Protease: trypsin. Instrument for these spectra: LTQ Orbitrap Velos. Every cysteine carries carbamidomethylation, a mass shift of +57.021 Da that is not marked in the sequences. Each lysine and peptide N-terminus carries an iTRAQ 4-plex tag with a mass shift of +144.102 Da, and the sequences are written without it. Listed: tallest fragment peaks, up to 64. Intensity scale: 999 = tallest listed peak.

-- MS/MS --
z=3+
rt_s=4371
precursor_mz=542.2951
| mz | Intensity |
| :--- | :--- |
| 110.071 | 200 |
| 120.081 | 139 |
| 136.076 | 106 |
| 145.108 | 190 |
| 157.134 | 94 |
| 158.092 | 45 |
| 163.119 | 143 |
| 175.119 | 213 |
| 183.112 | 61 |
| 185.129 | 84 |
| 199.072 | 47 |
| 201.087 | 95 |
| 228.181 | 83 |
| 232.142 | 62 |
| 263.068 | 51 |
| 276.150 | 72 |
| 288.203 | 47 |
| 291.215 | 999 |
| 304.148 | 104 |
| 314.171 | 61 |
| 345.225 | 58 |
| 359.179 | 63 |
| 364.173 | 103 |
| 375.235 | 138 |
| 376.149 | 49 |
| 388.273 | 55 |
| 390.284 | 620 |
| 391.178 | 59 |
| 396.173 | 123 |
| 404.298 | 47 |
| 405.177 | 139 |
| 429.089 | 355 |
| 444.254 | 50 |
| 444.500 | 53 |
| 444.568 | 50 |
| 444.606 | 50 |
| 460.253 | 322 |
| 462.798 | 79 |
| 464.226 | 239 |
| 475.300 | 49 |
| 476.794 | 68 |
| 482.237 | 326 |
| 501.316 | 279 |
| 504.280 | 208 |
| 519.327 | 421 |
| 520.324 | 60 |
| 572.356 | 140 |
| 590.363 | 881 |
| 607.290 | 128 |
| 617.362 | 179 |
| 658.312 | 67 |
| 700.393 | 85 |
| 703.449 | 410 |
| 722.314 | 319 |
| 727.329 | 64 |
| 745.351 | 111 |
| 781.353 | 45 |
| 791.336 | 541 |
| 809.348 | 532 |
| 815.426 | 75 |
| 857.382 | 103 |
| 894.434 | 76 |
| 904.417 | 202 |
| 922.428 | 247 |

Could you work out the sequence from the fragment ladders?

With m/z 542.2951 and charge 3+, the precursor has a neutral mass of 1623.863 Da.

y ladder, starting at 19.018 for water plus a proton, read from the C-terminus:
y1 291.215: +272.197 = K(+144.10)
y2 390.284: +99.069 = V
y3 519.327: +129.043 = E
y4 590.363: +71.036 = A
y5 703.449: +113.086 = L/I
MH+ exceeds the last y ion by 921.42, corresponding to an unassigned stretch

From the N-terminus, the b series, with one proton (1.007) as its origin:
b1 232.142: +231.135 = S with the terminal +144.10
b2 345.225: +113.083 = L/I
b3 460.253: +115.028 = D
b4 607.290: +147.037 = M(+15.99)
b5 722.314: +115.024 = D
b6 809.348: +87.034 = S
b7 922.428: +113.080 = L/I

matched_peptide = SLDM(ox)DSIIAEVK; calculated_mass = 1623.863 Da. The mass differences alone cannot distinguish L from I.

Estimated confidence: 99%
Ions assigned: {"145.108": "tag ion", "157.134": "internal IA-CO", "185.129": "internal IA", "201.087": "internal AE", "232.142": "b1+", "263.068": "internal DM(ox)", "291.215": "y1+", "314.171": "internal IAE", "345.225": "b2+", "376.149": "internal LDM(ox)", "390.284": "y2+", "460.253": "b3+", "501.316": "y3-H2O+", "519.327": "y3+", "520.324": "y3+ isotope", "572.356": "y4-H2O+", "590.363": "y4+", "607.290": "b4+", "658.312": "b5-CH4SO+", "703.449": "y5+", "722.314": "b5+", "745.351": "b6-CH4SO+", "781.353": "a6+", "791.336": "b6-H2O+", "809.348": "b6+", "894.434": "a7+", "904.417": "b7-H2O+", "922.428": "b7+"}
Probably mixed in: SYSPYDM(ox)LESIR [z=3] - y1+ 175.119, y2+ 288.203, y3+ 375.235, b3+ 482.237, y4+ 504.280, y5+ 617.362, b6+ 857.382